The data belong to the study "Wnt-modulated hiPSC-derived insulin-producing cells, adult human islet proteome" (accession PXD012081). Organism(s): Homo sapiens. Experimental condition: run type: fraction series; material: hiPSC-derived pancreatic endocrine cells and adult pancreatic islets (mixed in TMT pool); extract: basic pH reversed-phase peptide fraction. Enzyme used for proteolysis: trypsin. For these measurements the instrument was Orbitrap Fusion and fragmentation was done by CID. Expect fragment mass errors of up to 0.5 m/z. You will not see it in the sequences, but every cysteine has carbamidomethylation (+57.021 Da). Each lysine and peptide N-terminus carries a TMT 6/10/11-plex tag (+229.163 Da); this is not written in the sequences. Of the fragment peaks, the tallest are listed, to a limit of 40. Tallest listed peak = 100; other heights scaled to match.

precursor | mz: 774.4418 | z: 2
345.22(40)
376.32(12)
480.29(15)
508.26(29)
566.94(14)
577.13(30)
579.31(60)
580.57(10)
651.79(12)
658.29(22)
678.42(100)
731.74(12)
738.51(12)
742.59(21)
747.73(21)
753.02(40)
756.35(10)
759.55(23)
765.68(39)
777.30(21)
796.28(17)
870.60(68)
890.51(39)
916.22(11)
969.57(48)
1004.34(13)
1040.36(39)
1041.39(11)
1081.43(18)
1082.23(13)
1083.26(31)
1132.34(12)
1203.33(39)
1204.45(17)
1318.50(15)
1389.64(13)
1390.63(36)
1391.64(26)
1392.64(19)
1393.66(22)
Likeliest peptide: DYAVVLNQLGAR (high, 99%)
Molecular formula: C66[13C]4H115N18[15N]O20
Mass error: +1.3 ppm
Cleavages seen: 7 of 11
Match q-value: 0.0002
Source protein: Cullin-7 (CUL7, Q14999)
Measured neutral mass: 1546.869 Da
Residues whose order the peaks leave open: Q8-R12
Fragment annotation:
| m/z | ion |
|---|---|
| 678.42 | b4 |
| 870.60 | y8 |
| 579.31 | b3 |
| 969.57 | y9 |
| 345.22 | b1 |
| 765.68 | p-H2O²⁺ |
| 1203.33 | y11 |
| 1040.36 | y10 |
| 890.51 | b6 |
| 508.26 | b2 |
| 759.55 | b5-H2O |
| 658.29 | y6 |
| 777.30 | b5 |
| 1204.45 | y11+i |
| 480.29 | a2 |
| 1004.34 | b7 |
| 1041.39 | y10+i |